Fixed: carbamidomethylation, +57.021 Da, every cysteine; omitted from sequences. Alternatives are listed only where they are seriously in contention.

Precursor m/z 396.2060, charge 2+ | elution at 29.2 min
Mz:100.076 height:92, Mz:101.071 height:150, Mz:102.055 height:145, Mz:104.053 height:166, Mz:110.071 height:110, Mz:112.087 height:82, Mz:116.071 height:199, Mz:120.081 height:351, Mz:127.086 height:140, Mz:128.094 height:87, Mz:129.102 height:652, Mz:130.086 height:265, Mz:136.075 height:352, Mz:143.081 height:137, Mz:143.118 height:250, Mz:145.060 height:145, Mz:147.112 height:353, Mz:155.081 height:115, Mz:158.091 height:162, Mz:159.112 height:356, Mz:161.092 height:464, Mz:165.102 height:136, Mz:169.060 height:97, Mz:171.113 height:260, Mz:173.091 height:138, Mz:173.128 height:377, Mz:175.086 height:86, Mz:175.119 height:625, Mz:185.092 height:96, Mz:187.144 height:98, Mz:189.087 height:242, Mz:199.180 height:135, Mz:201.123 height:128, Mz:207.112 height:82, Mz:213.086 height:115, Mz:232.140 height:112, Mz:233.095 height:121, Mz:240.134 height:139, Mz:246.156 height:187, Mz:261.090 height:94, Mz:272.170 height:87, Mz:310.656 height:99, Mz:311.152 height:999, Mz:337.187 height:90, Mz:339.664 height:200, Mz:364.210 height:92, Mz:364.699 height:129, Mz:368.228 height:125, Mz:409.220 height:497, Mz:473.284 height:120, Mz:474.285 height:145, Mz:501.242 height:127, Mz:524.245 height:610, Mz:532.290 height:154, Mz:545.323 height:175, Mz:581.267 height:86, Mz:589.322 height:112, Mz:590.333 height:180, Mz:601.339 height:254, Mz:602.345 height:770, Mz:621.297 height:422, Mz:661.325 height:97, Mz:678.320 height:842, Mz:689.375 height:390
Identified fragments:
175.119	y1 +R
246.156	y2 +A
409.220	y3 +Y
524.245	y4 +D
621.297	y5 +P
311.152	y5 2+
678.320	y6 +G
339.664	y6 2+
171.113	b2 +LG
158.091	y1-NH3
143.118	a2
112.087	imm(R-NH3)
136.075	imm(Y)
Sequences that fit: {"LGPDYAR": "confident"}
Modified residues: none | Calculated mass: 790.3974 Da | Bonds covered: 6 of 6 | Observed mass: 790.397 Da

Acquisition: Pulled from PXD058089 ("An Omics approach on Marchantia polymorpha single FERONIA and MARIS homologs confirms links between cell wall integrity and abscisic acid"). The sample was taken from Marchantia polymorpha. Experimental condition: run type: fraction series; material: thallus with rhizoids; pooled conditions: Tak-1, Tak-2, Mpfer-1, Mpmri-1; extract: strong cation exchange fractionation; fraction: SCX fraction 7. Digestion protease: trypsin. Measured on Q Exactive Plus (HCD).